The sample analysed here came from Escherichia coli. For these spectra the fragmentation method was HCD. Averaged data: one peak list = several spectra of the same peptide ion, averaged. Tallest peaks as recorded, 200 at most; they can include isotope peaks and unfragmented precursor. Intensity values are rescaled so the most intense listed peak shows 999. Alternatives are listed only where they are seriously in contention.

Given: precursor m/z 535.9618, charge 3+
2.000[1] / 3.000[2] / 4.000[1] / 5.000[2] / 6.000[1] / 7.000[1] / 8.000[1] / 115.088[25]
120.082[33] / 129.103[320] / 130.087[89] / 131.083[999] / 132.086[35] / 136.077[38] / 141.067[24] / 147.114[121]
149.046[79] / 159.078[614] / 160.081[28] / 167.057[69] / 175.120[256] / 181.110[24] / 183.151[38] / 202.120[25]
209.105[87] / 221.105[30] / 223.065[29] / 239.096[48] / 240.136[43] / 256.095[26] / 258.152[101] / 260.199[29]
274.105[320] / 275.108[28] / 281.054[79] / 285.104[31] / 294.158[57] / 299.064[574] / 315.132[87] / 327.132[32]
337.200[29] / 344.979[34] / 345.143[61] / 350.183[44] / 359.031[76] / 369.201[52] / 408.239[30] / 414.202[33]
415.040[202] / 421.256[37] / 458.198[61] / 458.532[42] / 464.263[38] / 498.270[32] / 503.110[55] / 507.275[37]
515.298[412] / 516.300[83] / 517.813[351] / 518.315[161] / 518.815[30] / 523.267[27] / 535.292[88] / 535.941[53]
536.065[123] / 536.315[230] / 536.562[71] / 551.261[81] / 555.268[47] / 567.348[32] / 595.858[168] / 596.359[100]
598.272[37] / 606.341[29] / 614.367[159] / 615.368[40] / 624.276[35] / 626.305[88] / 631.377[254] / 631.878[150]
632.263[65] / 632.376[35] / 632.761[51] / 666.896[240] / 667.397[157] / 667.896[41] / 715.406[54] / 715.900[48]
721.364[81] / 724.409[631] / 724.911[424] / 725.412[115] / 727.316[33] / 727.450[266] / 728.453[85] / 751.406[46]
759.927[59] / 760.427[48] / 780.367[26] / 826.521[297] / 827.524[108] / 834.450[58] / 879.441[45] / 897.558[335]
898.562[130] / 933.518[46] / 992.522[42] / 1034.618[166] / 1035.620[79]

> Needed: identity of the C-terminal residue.
The residue is arginine (R).

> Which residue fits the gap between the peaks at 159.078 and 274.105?
Observed difference: 115.027. Matching residue: aspartate (D). Residue mass: 115.027.

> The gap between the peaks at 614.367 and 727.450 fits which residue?
gap=113.083; residue=leucine or isoleucine (L/I); residue mass=113.084

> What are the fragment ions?
y1 +R = 175.120; y4 +PKD = 515.298; y4++ = 258.152; y5 +V = 614.367; y6 +I = 727.450; y7 +V = 826.521; y8 +A = 897.558; y9 +H = 1034.618; y9++ = 517.813; y10++ +V = 567.348; y11++ +G = 595.858; y12++ +A = 631.377; y13++ +A = 666.896; y14++ +D = 724.409; y15++ +A = 759.927; b2 +SA = 159.078; b3 +D = 274.105; b4 +A = 345.143; b9 = 780.367; b10 +V = 879.441; b11 +I = 992.522; y4-NH3 = 498.270; y14-H2O++ = 715.406; b2-H2O = 141.067; b3-H2O = 256.095; b4-H2O = 327.132; a2 = 131.083; internal HA-CO = 181.110; internal HA = 209.105; internal GVH = 294.158; internal DAAG = 315.132; internal HAVI = 421.256; a2 iso1 = 132.086; b2 iso1 = 160.081; b3 iso1 = 275.108; y4 iso1 = 516.300; y9++ iso1 = 518.315; y9++ iso2 = 518.815; y11++ iso1 = 596.359; y5 iso1 = 615.368; y12++ iso1 = 631.878; y12++ iso2 = 632.376; y13++ iso1 = 667.397; y13++ iso2 = 667.896; y14-H2O++ iso1 = 715.900; y14++ iso1 = 724.911; y14++ iso2 = 725.412; y6 iso1 = 728.453; y15++ iso1 = 760.427; y7 iso1 = 827.524; y8 iso1 = 898.562; y9 iso1 = 1035.620

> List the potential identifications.
SADAAGVHAVIVPKDR
Match confidence: firm, 99%
Alternatives: none in contention

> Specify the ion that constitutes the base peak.
The peak at m/z 131.083 is a2: the first 2 residues (SA), charge 1+, minus CO.

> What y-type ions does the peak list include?
y1, y4, y5, y6, y7, y8, y9, y10, y11, y12, y13, y14 and y15.

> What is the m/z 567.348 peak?
m/z 567.348: y10++, the last 10 residues (VHAVIVPKDR), charge 2+.

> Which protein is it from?
23S rRNA (guanosine-2'-O-)-methyltransferase RlmB (rlmB, P63177), residues 115 to 130.